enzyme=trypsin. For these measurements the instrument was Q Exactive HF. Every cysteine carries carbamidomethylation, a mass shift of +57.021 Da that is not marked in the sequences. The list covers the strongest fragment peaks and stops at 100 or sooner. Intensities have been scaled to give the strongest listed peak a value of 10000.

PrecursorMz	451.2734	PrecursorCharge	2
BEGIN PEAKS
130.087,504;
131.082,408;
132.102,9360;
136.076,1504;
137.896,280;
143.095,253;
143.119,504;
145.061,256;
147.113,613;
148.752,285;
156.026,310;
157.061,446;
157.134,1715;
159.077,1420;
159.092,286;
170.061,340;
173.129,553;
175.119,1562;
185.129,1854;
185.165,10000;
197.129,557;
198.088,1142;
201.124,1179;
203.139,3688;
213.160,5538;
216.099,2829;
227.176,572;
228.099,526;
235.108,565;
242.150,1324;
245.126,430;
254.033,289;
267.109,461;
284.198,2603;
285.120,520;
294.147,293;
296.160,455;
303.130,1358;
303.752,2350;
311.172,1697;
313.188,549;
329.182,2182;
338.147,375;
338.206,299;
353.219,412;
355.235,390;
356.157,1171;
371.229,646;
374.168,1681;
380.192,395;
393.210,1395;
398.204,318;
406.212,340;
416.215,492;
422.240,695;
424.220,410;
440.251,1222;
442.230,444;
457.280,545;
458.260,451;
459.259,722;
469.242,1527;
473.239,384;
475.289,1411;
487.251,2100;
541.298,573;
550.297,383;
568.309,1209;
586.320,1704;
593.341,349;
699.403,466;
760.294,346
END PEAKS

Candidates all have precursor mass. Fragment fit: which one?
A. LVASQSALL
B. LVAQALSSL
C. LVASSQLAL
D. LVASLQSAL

C, peptide LVASSQLAL. The matched b and y ions number 5 for A, 3 for B, 8 for C and 6 for D.

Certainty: confident, 99%
Ions assigned: 131.082 is internal AS-CO, 132.102 is y1, 159.077 is internal AS, 185.129 is y2-H2O, 185.165 is a2, 198.088 is internal SQ-H2O, 203.139 is y2, 213.160 is b2, 216.099 is internal SQ, 242.150 is internal QL, 284.198 is b3, 285.120 is internal SSQ-H2O, 303.130 is internal SSQ, 311.172 is internal SQL-H2O, 313.188 is internal QLA, 329.182 is internal SQL, 353.219 is b4-H2O, 371.229 is b4, 374.168 is internal ASSQ, 416.215 is internal SSQL, 440.251 is b5-H2O, 458.260 is b5, 568.309 is b6-H2O, 586.320 is b6, 699.403 is b7